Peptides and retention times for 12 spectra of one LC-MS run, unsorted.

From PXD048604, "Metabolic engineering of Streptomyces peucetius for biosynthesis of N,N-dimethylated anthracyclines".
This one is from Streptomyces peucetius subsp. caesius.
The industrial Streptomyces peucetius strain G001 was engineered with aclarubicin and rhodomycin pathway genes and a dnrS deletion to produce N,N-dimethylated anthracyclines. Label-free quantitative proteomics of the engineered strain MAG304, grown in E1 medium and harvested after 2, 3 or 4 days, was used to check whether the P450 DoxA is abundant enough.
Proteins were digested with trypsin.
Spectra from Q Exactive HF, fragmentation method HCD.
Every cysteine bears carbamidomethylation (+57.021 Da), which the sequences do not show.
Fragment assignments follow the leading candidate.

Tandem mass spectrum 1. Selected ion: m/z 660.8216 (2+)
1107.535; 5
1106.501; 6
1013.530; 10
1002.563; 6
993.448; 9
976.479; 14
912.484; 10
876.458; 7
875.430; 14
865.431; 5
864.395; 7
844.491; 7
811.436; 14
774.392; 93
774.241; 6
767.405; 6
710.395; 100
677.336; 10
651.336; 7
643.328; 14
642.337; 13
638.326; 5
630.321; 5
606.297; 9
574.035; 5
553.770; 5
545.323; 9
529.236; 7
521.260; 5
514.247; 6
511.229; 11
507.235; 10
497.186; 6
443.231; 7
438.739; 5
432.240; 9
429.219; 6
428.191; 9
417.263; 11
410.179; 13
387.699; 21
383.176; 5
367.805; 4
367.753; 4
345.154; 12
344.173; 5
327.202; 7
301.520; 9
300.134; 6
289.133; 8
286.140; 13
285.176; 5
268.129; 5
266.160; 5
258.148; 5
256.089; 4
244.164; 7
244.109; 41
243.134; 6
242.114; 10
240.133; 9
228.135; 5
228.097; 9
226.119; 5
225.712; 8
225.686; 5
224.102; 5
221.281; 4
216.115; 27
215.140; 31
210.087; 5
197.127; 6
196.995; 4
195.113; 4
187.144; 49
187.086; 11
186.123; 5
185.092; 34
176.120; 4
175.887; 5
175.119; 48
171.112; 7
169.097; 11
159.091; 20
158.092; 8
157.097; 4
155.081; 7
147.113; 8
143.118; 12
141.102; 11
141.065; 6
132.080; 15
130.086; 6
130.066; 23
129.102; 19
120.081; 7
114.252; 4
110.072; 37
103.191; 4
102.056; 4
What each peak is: 158.092 (y1-17), 159.091 (imm(W)), 175.119 (y1), 216.115 (a2), 244.109 (b2), 345.154 (b3), 387.699 (y7^2), 428.191 (b4-18), 429.219 (y8-18^2), 443.231 (y4-64), 507.235 (y4), 529.236 (b5-18), 606.297 (y5), 677.336 (y6), 710.395 (y7-64), 774.392 (y7), 811.436 (y8-64), 875.430 (y8), 912.484 (y9-64), 976.479 (y9), 1013.530 (y10-64)
Proposed sequence: GWTTTPAVAM[Oxidation]NR
Estimated probability: 0.99
Lower-ranked matches: none
Elution time: 31.8 minutes

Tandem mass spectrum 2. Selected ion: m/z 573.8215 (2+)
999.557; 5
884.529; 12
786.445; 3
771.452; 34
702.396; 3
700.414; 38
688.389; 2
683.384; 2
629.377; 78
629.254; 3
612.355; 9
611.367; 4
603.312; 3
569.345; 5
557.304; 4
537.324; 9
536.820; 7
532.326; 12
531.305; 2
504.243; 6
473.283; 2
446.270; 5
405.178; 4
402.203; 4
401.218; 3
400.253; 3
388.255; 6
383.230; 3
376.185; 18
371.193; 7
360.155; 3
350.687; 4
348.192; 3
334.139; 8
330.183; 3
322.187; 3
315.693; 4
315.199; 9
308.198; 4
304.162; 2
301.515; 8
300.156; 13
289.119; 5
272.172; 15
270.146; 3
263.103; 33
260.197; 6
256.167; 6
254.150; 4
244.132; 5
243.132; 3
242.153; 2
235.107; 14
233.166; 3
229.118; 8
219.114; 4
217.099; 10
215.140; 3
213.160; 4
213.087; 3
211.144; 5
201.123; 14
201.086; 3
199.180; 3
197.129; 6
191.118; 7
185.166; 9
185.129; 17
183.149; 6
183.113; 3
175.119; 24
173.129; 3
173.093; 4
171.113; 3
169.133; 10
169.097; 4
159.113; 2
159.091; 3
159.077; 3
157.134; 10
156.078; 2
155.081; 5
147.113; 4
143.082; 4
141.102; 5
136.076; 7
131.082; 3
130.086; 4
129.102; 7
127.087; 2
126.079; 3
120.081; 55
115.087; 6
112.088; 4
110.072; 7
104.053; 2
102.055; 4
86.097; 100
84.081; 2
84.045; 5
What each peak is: 86.097 (imm(L/I)), 112.088 (imm(R-17)), 115.087 (int. AA-28), 120.081 (imm(F)), 141.102 (int. AP-28), 143.082 (int. AA), 157.134 (int. LA-28), 169.097 (int. AP), 175.119 (y1), 183.149 (int. PL-28), 185.129 (int. LA), 201.123 (int. DL-28), 211.144 (int. PL), 229.118 (int. DL), 235.107 (a2), 256.167 (int. LAA), 263.103 (b2), 300.156 (int. DLA), 308.198 (int. PPL), 322.187 (y2), 348.192 (a3), 371.193 (int. DLAA), 376.185 (b3), 532.326 (y4), 612.355 (y5-17), 629.377 (y5), 683.384 (y6-17), 700.414 (y6), 771.452 (y7), 884.529 (y8), 999.557 (y9)
Proposed sequence: FDLAAPPLFR
Estimated probability: 0.99
Lower-ranked matches: none
Elution time: 61.2 minutes

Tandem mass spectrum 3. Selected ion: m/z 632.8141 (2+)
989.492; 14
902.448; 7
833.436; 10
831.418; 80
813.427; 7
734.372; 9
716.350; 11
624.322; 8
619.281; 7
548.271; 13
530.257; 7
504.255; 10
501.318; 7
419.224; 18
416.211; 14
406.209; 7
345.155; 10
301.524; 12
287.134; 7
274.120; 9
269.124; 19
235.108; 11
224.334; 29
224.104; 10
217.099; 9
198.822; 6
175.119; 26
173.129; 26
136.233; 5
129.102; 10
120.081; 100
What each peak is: 120.081 (imm(F)), 129.102 (y1-18), 217.099 (int. FS-18), 235.108 (int. FS), 345.155 (b4-18), 416.211 (y8^2), 419.224 (y4), 530.257 (y5-18), 548.271 (y5), 716.350 (y7-18), 734.372 (y7), 831.418 (y8), 902.448 (y9), 989.492 (y10)
Proposed sequence: AGFSAPSVEGQSK
Estimated probability: 0.99
Lower-ranked matches: none
Elution time: 29.9 minutes

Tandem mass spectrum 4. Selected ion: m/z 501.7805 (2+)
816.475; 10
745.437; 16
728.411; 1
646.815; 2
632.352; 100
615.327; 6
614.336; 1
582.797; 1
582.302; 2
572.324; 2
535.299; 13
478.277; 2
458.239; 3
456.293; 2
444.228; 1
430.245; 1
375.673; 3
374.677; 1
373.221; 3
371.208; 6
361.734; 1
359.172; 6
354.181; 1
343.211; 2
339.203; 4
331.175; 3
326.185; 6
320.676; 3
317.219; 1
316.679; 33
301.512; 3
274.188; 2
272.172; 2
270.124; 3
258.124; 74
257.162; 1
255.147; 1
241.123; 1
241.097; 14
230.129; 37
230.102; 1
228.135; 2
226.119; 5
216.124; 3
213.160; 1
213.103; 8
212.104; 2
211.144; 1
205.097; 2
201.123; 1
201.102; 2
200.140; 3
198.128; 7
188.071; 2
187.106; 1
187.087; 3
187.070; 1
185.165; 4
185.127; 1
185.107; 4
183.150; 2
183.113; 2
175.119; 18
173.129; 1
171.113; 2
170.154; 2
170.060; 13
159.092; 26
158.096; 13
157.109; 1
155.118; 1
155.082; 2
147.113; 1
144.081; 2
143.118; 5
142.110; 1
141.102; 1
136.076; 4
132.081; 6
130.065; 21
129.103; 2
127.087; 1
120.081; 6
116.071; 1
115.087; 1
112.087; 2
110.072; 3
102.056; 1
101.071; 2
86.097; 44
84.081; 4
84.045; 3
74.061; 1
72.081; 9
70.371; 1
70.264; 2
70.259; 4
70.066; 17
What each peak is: 70.066 (imm(P)), 72.081 (imm(V)), 86.097 (imm(L/I)), 112.087 (imm(R-17)), 120.081 (imm(F)), 127.087 (int. PG-28), 155.082 (int. PG), 157.109 (y1-18), 159.092 (imm(W)), 175.119 (y1), 183.150 (int. LP-28), 185.127 (int. AL), 205.097 (int. GF), 211.144 (int. LP), 212.104 (int. PGG), 230.129 (a2), 257.162 (y2-17), 258.124 (b2), 274.188 (y2), 316.679 (y6^2), 339.203 (int. ALPG), 343.211 (a3), 359.172 (int. PGGF), 371.208 (b3), 373.221 (y7^2), 458.239 (int. PGGFV), 478.277 (y4), 535.299 (y5), 582.302 (b6), 615.327 (y6-17), 632.352 (y6), 728.411 (y7-17), 745.437 (y7), 816.475 (y8)
Proposed sequence: WALPGGFVR
Estimated probability: 0.99
Lower-ranked matches: none
Elution time: 54.0 minutes

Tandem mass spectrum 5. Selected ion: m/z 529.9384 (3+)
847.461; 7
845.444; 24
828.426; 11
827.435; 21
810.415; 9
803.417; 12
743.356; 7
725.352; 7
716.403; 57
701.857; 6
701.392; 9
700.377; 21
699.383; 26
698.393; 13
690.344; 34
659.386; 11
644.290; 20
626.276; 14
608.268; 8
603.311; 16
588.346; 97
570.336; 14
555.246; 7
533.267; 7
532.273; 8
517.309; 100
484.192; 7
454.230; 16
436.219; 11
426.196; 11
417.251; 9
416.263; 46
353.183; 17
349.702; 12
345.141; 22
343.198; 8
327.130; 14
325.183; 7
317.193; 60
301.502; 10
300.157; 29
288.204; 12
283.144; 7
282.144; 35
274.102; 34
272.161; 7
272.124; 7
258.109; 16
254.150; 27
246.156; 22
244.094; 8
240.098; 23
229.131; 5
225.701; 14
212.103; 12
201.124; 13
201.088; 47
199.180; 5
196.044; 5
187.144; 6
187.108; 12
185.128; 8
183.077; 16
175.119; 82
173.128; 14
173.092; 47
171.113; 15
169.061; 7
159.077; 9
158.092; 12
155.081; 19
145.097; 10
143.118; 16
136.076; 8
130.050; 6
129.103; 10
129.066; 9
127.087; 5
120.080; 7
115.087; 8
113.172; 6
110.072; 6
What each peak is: 143.118 (int. AV-28), 158.092 (y1-17), 159.077 (int. TG), 171.113 (int. AV), 173.092 (a2), 173.128 (int. TV-28), 175.119 (y1), 183.077 (b2-18), 201.088 (b2), 201.124 (int. TV), 229.131 (y2-17), 240.098 (int. EQ-18), 246.156 (y2), 258.109 (int. EQ), 272.124 (int. GDV), 272.161 (a3), 274.102 (int. TGD), 282.144 (b3-18), 300.157 (b3), 317.193 (y3), 343.198 (int. AVAT), 345.141 (int. ATGD), 349.702 (y7-18^2), 353.183 (b4-18), 416.263 (y4), 454.230 (b5-18), 517.309 (y5), 570.336 (y6-18), 588.346 (y6), 626.276 (b7-18), 644.290 (b7), 698.393 (y7-18), 699.383 (y7-17), 716.403 (y7), 725.352 (b8-18), 743.356 (b8), 827.435 (y8-18), 828.426 (y8-17), 845.444 (y8)
Proposed sequence: EAVATGDVEQATVAAR
Estimated probability: 0.99
Lower-ranked matches: none
Elution time: 31.1 minutes

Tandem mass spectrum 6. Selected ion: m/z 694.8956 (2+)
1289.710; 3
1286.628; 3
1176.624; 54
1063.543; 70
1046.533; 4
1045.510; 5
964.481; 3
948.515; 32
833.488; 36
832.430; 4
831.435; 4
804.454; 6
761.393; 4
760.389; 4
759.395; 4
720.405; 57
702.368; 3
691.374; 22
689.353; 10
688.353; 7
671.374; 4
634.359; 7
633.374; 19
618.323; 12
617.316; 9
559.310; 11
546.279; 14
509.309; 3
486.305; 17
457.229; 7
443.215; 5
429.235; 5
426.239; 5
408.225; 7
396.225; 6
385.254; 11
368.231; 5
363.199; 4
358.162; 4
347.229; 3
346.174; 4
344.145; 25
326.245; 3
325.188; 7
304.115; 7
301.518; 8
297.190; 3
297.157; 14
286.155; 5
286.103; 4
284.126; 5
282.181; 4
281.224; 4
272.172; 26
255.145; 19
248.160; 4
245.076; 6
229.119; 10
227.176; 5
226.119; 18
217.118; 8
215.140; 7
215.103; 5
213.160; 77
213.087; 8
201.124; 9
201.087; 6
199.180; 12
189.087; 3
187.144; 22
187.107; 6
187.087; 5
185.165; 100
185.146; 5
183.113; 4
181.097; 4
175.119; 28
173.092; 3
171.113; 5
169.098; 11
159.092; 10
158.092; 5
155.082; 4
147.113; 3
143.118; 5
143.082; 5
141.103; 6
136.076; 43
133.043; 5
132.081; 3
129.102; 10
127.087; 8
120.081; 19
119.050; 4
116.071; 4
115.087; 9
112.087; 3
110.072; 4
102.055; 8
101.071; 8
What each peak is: 112.087 (imm(R-17)), 120.081 (imm(F)), 158.092 (y1-17), 175.119 (y1), 183.113 (int. LS-18), 185.165 (a2), 187.144 (int. TL-28), 199.180 (int. LI-28), 201.124 (int. LS), 213.160 (b2), 215.140 (int. TL), 227.176 (int. LI), 229.119 (int. ID), 255.145 (y2-17), 272.172 (y2), 326.245 (b3), 344.145 (int. IDD), 368.231 (y3-17), 385.254 (y3), 457.229 (int. LIDD), 486.305 (y4), 633.374 (y5), 720.405 (y6), 833.488 (y7), 948.515 (y8), 1063.543 (y9), 1176.624 (y10), 1289.710 (y11)
Proposed sequence: VLIDDLSFTLPR
Estimated probability: 0.99
Lower-ranked matches: none
Elution time: 63.8 minutes

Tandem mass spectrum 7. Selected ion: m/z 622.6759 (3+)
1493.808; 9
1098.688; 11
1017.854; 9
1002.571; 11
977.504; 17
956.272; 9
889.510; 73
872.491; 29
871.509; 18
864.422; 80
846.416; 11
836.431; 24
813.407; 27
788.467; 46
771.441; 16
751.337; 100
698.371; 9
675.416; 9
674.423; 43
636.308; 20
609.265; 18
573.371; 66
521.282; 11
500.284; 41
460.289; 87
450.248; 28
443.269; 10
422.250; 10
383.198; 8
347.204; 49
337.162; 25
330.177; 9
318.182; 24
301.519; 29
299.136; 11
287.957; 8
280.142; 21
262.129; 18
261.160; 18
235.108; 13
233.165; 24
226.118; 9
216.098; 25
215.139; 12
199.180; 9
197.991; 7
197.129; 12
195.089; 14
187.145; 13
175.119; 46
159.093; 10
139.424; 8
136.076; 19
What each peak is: 175.119 (y1), 187.145 (int. LT-28), 195.089 (int. HG), 197.129 (int. LT-18), 215.139 (int. LT), 216.098 (int. TN), 262.129 (b3-18), 280.142 (b3), 330.177 (y3-17), 337.162 (b4), 347.204 (y3), 422.250 (a5), 450.248 (b5), 460.289 (y4), 521.282 (b6), 573.371 (y5), 636.308 (b7), 674.423 (y6), 751.337 (b8), 771.441 (y7-17), 788.467 (y7), 836.431 (a9), 846.416 (b9-18), 864.422 (b9), 871.509 (y8-18), 872.491 (y8-17), 889.510 (y8), 977.504 (b10)
Proposed sequence: AAHGLADDLLTNTLLTAR
Estimated probability: 0.99
Lower-ranked matches: none
Elution time: 59.0 minutes

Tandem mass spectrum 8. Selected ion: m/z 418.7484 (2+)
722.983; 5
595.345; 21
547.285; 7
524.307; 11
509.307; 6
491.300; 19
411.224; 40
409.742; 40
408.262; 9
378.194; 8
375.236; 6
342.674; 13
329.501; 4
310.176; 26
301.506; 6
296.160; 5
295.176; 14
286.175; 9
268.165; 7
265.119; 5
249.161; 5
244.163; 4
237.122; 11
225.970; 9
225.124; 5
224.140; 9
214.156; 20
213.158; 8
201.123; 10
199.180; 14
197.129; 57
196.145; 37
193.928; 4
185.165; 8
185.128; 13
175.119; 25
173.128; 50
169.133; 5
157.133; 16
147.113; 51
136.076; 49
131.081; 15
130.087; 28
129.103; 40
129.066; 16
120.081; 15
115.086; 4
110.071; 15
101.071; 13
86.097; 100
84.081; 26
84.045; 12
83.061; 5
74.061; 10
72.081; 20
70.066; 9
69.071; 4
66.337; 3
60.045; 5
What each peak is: 74.061 (imm(T)), 84.045 (imm(Q-17)), 84.081 (imm(K-17)), 86.097 (imm(L/I)), 101.071 (a1), 129.103 (y1-18), 130.087 (y1-17), 136.076 (imm(Y)), 147.113 (y1), 157.133 (int. IA-28), 185.128 (int. IA), 214.156 (a2), 224.140 (b2-18), 225.124 (b2-17), 237.122 (int. TY-28), 265.119 (int. TY), 268.165 (int. ALT-18), 286.175 (int. ALT), 295.176 (b3-18), 296.160 (b3-17), 310.176 (y2), 408.262 (b4-18), 409.742 (precursor-18^2), 411.224 (y3), 509.307 (b5-18), 524.307 (y4), 595.345 (y5)
Proposed sequence: QIALTYK
Estimated probability: 0.99
Lower-ranked matches: none
Elution time: 32.0 minutes

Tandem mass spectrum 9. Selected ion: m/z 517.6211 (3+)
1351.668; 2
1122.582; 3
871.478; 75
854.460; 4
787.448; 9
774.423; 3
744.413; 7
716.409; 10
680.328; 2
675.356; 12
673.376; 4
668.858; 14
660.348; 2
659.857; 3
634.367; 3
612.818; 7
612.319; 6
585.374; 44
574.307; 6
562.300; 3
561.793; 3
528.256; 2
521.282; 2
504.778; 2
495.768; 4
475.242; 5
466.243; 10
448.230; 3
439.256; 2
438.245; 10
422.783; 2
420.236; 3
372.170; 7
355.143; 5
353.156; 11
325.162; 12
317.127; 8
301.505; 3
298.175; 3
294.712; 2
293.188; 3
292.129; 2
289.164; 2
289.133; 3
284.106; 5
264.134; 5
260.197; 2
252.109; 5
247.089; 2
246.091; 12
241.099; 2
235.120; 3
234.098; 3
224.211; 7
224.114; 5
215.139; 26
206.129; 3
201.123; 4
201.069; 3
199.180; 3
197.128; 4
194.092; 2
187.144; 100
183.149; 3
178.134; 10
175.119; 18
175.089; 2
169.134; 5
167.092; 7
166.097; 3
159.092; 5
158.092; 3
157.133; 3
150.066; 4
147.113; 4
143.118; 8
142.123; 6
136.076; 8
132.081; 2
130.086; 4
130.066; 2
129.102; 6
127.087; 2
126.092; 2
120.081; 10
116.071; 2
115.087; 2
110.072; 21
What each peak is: 110.072 (imm(H)), 158.092 (y1-17), 159.092 (imm(W)), 175.119 (y1), 187.144 (a2), 197.128 (b2-18), 201.123 (int. VT), 215.139 (b2), 235.120 (int. HP), 252.109 (int. GGH), 289.164 (y2), 298.175 (int. PVT), 353.156 (int. TGGH), 475.242 (y3), 495.768 (y8-18^2), 504.778 (y8^2), 561.793 (y10^2), 562.300 (y10^2 13C), 574.307 (y4), 612.319 (y11^2), 612.818 (y11^2 13C), 659.857 (y12-18^2), 660.348 (y12-17^2), 668.858 (y12^2), 675.356 (y5), 774.423 (y6), 854.460 (y7-17), 871.478 (y7), 1122.582 (y10)
Proposed sequence: TLLTGGHPVTVWNR
Estimated probability: 0.99
Lower-ranked matches: none
Likely also present: GGMAMPITVR (2+), giving 246.091 (b3), 317.127 (b4), 585.374 (y5), 716.409 (y6), 787.448 (y7)
Elution time: 41.8 minutes

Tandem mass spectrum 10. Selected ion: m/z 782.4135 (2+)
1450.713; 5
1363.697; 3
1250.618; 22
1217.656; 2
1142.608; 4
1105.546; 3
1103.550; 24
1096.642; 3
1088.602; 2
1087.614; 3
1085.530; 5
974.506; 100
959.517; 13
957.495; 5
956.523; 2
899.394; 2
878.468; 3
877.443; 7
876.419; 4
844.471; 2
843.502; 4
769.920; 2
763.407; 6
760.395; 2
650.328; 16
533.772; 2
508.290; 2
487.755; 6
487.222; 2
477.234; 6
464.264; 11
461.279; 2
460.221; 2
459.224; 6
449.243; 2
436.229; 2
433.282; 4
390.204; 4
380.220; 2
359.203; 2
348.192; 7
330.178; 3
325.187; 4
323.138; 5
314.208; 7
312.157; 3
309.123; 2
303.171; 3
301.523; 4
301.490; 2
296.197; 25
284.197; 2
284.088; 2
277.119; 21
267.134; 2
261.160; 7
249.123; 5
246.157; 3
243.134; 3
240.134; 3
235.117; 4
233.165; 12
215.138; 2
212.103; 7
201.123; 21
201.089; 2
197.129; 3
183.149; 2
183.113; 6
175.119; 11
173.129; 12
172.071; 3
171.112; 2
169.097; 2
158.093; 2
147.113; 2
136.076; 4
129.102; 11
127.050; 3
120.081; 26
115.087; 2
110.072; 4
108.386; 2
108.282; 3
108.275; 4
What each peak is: 120.081 (imm(F)), 158.093 (y1-17), 171.112 (int. LG), 173.129 (a2), 175.119 (y1), 183.113 (b2-18), 201.089 (int. EA), 201.123 (b2), 212.103 (int. PN), 233.165 (int. LF-28), 246.157 (y2), 249.123 (int. FE-28), 261.160 (int. LF), 277.119 (int. FE), 296.197 (b3-18), 314.208 (b3), 325.187 (int. PNL), 348.192 (int. SLF), 390.204 (int. LFE), 433.282 (a4), 461.279 (b4), 464.264 (y4), 477.234 (int. SLFE), 487.755 (y9^2), 650.328 (y6), 763.407 (y7), 877.443 (y8), 957.495 (y9-17), 974.506 (y9), 1085.530 (y10-18), 1103.550 (y10), 1250.618 (y11), 1363.697 (y12), 1450.713 (y13)
Proposed sequence: ISLFEPNLGEAFAR
Estimated probability: 0.99
Lower-ranked matches: none
Elution time: 63.2 minutes

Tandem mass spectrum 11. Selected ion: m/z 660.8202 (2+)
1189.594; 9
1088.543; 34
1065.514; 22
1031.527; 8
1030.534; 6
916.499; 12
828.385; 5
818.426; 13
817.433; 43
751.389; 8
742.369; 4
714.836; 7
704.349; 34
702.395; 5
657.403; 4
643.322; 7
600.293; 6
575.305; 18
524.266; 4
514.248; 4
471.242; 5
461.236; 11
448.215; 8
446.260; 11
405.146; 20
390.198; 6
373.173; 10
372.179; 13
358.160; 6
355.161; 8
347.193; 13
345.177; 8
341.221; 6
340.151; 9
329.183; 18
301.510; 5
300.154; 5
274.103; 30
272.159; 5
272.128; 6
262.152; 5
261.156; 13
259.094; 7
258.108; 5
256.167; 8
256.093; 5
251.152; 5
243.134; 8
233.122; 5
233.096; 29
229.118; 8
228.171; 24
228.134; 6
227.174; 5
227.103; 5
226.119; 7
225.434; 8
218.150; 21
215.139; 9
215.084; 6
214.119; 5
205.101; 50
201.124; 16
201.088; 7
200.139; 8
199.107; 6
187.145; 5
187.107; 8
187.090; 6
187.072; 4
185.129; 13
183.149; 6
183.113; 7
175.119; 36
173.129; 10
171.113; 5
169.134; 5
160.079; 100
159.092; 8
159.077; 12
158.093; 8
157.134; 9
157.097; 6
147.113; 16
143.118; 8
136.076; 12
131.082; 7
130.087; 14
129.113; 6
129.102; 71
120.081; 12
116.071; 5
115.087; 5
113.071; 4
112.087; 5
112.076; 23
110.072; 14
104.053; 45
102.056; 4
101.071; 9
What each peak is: 102.056 (imm(E)), 104.053 (imm(M)), 129.102 (y1-18), 130.087 (y1-17), 147.113 (y1), 200.139 (y2-18), 201.124 (y2-17), 205.101 (a2), 215.084 (b2-18), 218.150 (y2), 233.096 (b2), 256.093 (int. TGD-18), 274.103 (int. TGD), 300.154 (int. VEA), 329.183 (y3-18), 340.151 (int. EEV-18), 347.193 (y3), 358.160 (int. EEV), 372.179 (int. IEE), 373.173 (int. TGDV), 405.146 (b4), 446.260 (y4), 471.242 (int. VIEE), 575.305 (y5), 704.349 (y6), 817.433 (y7), 916.499 (y8), 1031.527 (y9), 1088.543 (y10), 1189.594 (y11)
Proposed sequence: MTGDVIEEVEAK
Estimated probability: 0.99
Lower-ranked matches: none
Elution time: 40.6 minutes

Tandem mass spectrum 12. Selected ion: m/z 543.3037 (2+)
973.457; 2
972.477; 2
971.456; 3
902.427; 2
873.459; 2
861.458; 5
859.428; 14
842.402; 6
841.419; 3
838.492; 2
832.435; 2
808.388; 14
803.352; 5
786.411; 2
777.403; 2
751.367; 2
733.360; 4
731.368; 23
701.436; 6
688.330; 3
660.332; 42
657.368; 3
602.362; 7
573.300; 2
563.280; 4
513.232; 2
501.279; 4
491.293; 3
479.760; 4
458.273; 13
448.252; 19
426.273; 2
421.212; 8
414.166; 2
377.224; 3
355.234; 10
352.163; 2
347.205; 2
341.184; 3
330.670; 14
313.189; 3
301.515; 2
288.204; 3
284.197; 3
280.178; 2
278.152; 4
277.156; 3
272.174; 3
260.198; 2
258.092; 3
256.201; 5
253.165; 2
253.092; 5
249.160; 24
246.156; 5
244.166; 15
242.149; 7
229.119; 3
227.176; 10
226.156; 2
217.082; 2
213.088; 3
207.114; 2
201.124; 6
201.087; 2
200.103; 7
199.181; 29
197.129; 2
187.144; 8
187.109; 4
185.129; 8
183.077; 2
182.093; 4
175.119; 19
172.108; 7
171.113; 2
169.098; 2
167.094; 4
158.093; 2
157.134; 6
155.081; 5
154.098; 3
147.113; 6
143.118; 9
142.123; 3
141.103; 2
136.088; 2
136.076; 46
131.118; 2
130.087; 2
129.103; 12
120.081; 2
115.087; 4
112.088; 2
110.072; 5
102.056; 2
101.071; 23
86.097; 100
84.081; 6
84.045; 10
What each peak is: 84.045 (imm(Q-17)), 86.097 (imm(L/I)), 101.071 (imm(Q)), 112.088 (imm(R-17)), 141.103 (int. AP-28), 158.093 (y1-17), 169.098 (int. AP), 172.108 (int. QA-28), 175.119 (y1), 199.181 (a2), 200.103 (int. QA), 213.088 (int. PD), 217.082 (int. DT), 227.176 (b2), 242.149 (int. LQ), 313.189 (int. LQA), 330.670 (y6^2), 347.205 (y3), 355.234 (b3), 421.212 (y8-18^2), 426.273 (b4), 448.252 (y4), 563.280 (y5), 660.332 (y6), 731.368 (y7), 841.419 (y8-18), 842.402 (y8-17), 859.428 (y8)
Proposed sequence: LLQAPDTATR
Estimated probability: 0.99
Lower-ranked matches: none
Elution time: 27.7 minutes